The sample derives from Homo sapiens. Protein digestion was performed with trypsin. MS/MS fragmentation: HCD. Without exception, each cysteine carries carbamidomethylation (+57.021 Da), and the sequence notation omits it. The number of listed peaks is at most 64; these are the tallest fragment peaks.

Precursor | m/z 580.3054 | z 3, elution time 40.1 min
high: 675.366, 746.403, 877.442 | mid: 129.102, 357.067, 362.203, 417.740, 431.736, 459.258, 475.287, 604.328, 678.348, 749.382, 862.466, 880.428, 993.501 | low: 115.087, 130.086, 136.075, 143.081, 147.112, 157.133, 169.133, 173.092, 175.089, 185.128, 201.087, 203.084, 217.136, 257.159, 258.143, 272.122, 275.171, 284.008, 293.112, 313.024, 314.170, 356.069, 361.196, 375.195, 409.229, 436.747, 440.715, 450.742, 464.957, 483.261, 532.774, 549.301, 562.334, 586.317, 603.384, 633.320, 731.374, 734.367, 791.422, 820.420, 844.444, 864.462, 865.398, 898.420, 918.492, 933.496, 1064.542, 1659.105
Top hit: KKYEEALMAAEISQK
Est. probability: 99%
Could also be: none close
Modifications: none; Molecular formula: C76H127N19O25S; Theoretical neutral mass: 1737.8971 Da; Mass error: -1.6 ppm; Cleavages seen: 12 of 14; Observed mass: 1737.894 Da
Assigned peaks: y_1 +K 147.112 | y_2 +Q 275.171 | y_3 +S 362.203 | y_4 +I 475.287 | y_5 +E 604.328 | y_6 +A 675.366 | y_7 +A 746.403 | y_8 +M 877.442 | b_2 2+ +KK 129.102 | b_4 +YE 549.301 | b_5 +E 678.348 | b_6 +A 749.382 | b_6 2+ 375.195 | b_7 +L 862.466 | b_7 2+ 431.736 | b_8 +M 993.501 | b_9 +A 1064.542 | b_9 2+ 532.774 | y_1-NH3 130.086 | y_2-H2O 257.159 | y_2-NH3 258.143 | y_3-NH3 2+ 173.092 | y_5-H2O 586.317 | b_6-H2O 731.374 | internal AA-CO 115.087 | internal AA 143.081 | internal AL-CO 157.133 | internal MA-CO 175.089 | internal AL 185.128 | internal EA 201.087 | internal MA 203.084 | internal AAE 272.122 | internal YE 293.112 | internal EAL 314.170 | Imm-Y 136.075